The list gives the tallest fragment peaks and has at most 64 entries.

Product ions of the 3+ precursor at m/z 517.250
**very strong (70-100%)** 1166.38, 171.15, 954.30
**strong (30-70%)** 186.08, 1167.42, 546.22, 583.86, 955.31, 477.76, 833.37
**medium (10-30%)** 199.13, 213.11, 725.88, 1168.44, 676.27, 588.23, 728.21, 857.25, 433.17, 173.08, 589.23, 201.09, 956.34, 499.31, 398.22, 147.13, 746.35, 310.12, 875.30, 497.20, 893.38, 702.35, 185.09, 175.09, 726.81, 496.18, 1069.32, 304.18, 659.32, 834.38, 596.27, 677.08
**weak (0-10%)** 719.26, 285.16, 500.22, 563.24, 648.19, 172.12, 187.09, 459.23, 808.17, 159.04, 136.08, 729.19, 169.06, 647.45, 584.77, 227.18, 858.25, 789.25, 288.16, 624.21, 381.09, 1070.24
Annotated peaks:
- y(1), 147.13
- y(2), 310.12
- y(3), 496.18
- y(5), 728.21
- y(6), 857.25
- y(7), 954.30
- y(7)++, 477.76
- y(8), 1069.32
- y(9), 1166.38
- y(9)++, 583.86
- y(10)++, 648.19
- y(12)++, 725.88
- b(2), 199.13
- b(6), 596.27
- b(12)++, 702.35
- a(2), 171.15
- y(11)++ or b(7)-NH3, 676.27
- immonium Y, 136.08
- immonium W, 159.04
- y(5) 13C, 729.19
- y(6) 13C, 858.25
- y(7) 13C, 955.31
- y(8) 13C, 1070.24
- y(9) 13C, 1167.42
Rank 1: VVGKPDPECEWYK
ID confidence: high
Other contenders: none found
Chemical formula: C71H104N16O21S
Share of listed intensity explained: 55%
Backbone bonds with an ion: 11 of 12
Source protein: Titin (TTN, Q8WZ42)
Residues: 2101-2113
Neutral mass: 1548.728 Da
Stretches of unproven order: C9-E10

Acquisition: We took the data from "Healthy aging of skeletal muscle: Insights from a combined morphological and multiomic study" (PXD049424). Taxonomy: Homo sapiens. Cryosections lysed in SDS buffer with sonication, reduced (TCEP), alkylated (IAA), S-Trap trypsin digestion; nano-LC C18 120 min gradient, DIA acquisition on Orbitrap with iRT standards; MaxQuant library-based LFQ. Proteins were subjected to digestion with trypsin. Note that the data were acquired on Orbitrap Fusion Lumos with HCD fragmentation. The fragment scans are low resolution (about ±0.5 m/z).